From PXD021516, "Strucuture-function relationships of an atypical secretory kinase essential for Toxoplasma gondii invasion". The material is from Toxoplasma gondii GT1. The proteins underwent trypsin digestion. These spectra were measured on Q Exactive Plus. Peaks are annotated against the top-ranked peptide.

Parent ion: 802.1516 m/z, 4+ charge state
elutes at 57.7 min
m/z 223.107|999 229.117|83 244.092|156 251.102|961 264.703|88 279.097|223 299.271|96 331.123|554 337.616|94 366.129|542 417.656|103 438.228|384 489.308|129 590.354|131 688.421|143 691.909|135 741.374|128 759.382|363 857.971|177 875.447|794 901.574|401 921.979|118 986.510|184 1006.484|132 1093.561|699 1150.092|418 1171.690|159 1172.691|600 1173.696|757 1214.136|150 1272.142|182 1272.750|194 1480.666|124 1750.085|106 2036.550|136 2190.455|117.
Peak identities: 875.45: y7; 438.23: y7^2; 921.98: y15^2; 986.51: y16^2 +E; 1093.56: y18^2 +DV; 1150.09: y19^2 +I; 1214.14: y21^2 +GA; 251.10: b2 +SY; 366.13: b3 +D; 223.11: a2; 229.12: internal-DL; 244.09: internal-ADG; 279.10: internal-YD
First choice: SYDLNADGAIDVEELQQIIKDPHSHEIR
Confidence: high
Modified residues: none; Molecular formula: C138H217N39O49; Calculated monoisotopic mass: 3204.5687 Da; Mass error: +2.7 ppm; Explained intensity: 53%; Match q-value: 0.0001; Protein's organism: Toxoplasma gondii; Observed mass: 3204.577 Da